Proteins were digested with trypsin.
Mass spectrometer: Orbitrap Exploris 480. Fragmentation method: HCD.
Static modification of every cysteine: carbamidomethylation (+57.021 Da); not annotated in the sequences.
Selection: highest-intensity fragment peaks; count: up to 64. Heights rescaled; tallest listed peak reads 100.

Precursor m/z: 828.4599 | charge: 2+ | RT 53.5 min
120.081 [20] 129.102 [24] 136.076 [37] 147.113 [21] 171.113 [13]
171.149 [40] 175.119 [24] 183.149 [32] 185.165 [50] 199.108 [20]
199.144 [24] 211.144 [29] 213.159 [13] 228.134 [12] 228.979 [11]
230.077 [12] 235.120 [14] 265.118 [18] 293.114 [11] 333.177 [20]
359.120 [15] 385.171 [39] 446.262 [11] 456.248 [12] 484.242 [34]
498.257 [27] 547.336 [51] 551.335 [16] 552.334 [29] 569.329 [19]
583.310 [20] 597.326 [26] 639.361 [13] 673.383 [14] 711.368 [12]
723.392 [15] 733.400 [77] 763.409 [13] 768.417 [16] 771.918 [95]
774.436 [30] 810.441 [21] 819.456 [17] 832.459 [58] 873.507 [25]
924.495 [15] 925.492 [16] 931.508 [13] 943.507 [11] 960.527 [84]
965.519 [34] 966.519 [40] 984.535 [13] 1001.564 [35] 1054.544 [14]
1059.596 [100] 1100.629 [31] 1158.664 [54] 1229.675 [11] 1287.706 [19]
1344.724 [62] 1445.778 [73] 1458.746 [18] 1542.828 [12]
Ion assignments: 120.081 is imm F; 129.102 is y1-H2O+; 147.113 is y1+; 171.113 is internal PT-CO; 171.149 is internal VV-CO; 183.149 is a2+; 199.108 is internal PT; 199.144 is internal VV; 211.144 is b2+; 228.134 is internal VQ; 385.171 is internal PTGE; 456.248 is internal EVVQ; 484.242 is internal PTGEV; 498.257 is b5+; 547.336 is y4+; 569.329 is a6+; 583.310 is internal PTGEVV; 597.326 is b6+; 723.392 is y13++; 733.400 is y6+; 763.409 is y14-NH3++; 771.918 is y14++; 819.456 is precursor-H2O++; 943.507 is y8-NH3+; 960.527 is y8+; 1059.596 is y9+; 1158.664 is y10+; 1287.706 is y11+; 1344.724 is y12+; 1445.778 is y13+; 1542.828 is y14+
First choice: LPTGEVVQVGEPFRK
Estimated probability: 99%
Close rivals: n/a
Chemical formula: C75H122N20O22 | Cleavage: one end was not made by the enzyme